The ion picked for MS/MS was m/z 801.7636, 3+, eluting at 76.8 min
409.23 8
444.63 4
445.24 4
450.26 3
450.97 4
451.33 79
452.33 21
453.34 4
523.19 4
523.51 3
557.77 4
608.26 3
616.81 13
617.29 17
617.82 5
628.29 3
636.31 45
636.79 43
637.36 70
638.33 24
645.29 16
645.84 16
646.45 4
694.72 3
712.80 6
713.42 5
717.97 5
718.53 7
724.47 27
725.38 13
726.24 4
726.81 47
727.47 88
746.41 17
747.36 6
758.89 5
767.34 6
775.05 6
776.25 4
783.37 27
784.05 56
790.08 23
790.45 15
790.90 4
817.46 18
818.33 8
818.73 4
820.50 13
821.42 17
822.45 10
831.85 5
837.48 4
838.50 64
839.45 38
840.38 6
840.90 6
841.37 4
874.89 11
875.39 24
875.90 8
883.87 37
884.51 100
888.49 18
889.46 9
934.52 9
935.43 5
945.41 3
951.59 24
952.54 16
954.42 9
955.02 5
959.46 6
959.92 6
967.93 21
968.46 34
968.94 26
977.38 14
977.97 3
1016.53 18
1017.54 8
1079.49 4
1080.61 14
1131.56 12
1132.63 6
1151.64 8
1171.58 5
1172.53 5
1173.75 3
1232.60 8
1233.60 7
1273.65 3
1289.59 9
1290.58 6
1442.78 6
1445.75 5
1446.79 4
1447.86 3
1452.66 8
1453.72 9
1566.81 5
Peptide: (+304.21)-VQDVAAQDTGYINSWK(+304.21)
Reliability: confident, 99%
Lower-ranked matches: n/a
Modified residues: a TMTpro tag on the N-terminus and a TMTpro tag on K16
Calculated monoisotopic mass: 2402.2727 Da
Precursor error: -1.6 ppm
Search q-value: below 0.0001
Precursor neutral mass: 2402.269 Da
Peak assignments:
451.33 y1
637.36 y2
724.47 y3
838.50 y4
951.59 y5
1171.58 y7
636.79 y8(2+)
746.41 b4
817.46 b5
409.23 b5(2+)
888.49 b6
1016.53 b7
1131.56 b8
1232.60 b9
617.29 b9(2+)
1289.59 b10
645.29 b10(2+)
1452.66 b11
726.81 b11(2+)
783.37 b12(2+)
883.87 b14(2+)
977.38 b15(2+)
821.42 y4-NH3
934.52 y5-NH3
874.89 b14-H2O(2+)
967.93 b15-H2O(2+)
820.50 y12-H2O(2+) or y4-H2O
452.33 y1 isotope
638.33 y2 isotope
725.38 y3 isotope
747.36 b4 isotope
818.33 b5 isotope
822.45 y4-NH3 isotope
839.45 y4 isotope
889.46 b6 isotope
935.43 y5-NH3 isotope
952.54 y5 isotope
1017.54 b7 isotope
1132.63 b8 isotope
1172.53 y7 isotope
1233.60 b9 isotope
1290.58 b10 isotope
1453.72 b11 isotope

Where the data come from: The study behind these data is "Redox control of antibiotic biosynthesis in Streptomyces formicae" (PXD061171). The sample originates from Streptomyces formicae. Recorded for this sample: material: whole-cell biomass; medium: SFM agar; time: 5 days growth. Protease: trypsin. Acquired on Orbitrap Eclipse with CID. Low-resolution MS/MS; allow 0.5 m/z on fragment masses.